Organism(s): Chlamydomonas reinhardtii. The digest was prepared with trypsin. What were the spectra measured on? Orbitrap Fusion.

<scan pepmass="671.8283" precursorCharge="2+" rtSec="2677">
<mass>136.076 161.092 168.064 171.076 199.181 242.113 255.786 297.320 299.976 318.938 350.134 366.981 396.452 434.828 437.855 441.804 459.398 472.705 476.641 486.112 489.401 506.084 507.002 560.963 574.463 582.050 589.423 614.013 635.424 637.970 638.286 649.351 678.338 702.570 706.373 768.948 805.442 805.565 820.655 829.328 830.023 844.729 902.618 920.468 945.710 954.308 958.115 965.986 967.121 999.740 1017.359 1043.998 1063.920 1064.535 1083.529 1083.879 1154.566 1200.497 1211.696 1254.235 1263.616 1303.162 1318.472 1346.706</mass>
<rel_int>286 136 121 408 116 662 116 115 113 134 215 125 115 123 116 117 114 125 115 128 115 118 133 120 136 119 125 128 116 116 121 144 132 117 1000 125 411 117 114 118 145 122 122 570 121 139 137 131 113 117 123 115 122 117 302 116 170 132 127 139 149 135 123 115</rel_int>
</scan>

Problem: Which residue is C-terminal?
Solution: Lysine, written K.

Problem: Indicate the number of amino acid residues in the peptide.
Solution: Its length is 13 residues.

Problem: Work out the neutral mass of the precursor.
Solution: Neutral mass: 1341.642 Da; formula: (m/z − 1.00728) × 2.

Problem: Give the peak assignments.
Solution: 649.351 [y6+], 706.373 [y7+ +G], 805.442 [y8+ +V], 920.468 [y9+ +D], 1083.529 [y10+ +Y], 1154.566 [y11+ +A], 171.076 [b2-H2O+], 242.113 [b3-H2O+], 161.092 [a2+], 350.134 [internal AYD], 136.076 [immonium Y]

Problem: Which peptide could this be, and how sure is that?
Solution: STAYDVGSSTNIK
Probability correct: 99%
Other candidates: -

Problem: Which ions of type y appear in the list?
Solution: y6, y7, y8, y9, y10 and y11.

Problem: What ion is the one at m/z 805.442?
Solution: The ion observed at m/z 805.442 is y8+. It represents the last 8 residues (VGSSTNIK), charge 1+.